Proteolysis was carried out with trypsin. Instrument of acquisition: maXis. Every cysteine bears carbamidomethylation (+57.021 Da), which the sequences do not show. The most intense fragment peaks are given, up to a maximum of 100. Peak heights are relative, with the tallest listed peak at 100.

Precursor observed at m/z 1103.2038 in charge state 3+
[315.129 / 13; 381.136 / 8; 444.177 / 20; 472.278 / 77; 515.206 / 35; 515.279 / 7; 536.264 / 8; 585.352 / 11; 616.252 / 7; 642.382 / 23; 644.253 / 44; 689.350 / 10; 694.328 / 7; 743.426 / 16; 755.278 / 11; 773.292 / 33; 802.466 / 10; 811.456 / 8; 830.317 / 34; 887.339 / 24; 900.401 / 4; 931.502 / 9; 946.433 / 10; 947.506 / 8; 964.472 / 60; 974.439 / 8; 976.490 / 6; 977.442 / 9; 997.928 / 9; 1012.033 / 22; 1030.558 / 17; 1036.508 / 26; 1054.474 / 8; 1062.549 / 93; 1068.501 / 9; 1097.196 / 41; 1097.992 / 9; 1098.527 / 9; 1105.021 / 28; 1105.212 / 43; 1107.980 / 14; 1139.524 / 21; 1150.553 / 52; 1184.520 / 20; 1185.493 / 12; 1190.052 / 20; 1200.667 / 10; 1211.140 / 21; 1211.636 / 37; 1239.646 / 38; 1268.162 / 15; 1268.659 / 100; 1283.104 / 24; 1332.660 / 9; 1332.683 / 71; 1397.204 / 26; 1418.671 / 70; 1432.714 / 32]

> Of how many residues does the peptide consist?
The peptide has 31 residues.

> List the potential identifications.
1. AENEAEEGGPTVTESDIQHIVATWTGIPVEK - 0.99

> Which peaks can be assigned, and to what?
y19^2 at 1062.55 | y4 at 472.28 | y25^2 at 1332.68 | b27^2 at 1418.67 | b6 at 644.25 | precursor-18^3 at 1097.20 | y23^2 at 1239.65 | y22^2+i at 1211.64 | b5 at 515.21 | b8 at 830.32 | b7 at 773.29 | y27^2 at 1432.71 | y29^3 at 1036.51 | y26^2 at 1397.20 | b24^2 at 1283.10 | b9 at 887.34 | y6 at 642.38 | y18^2 at 1012.03 | y22^2 at 1211.14 | b22^2 at 1139.52 | b4 at 444.18 | b23^2 at 1190.05 | b12 at 1184.52 | y9 at 1030.56 | y7 at 743.43 | y24^2 at 1268.16 | b3 at 315.13 | b7-18 at 755.28 | y11 at 1200.67 | b19^2 at 997.93 | y17^2 at 947.51 | b20^2 at 1054.47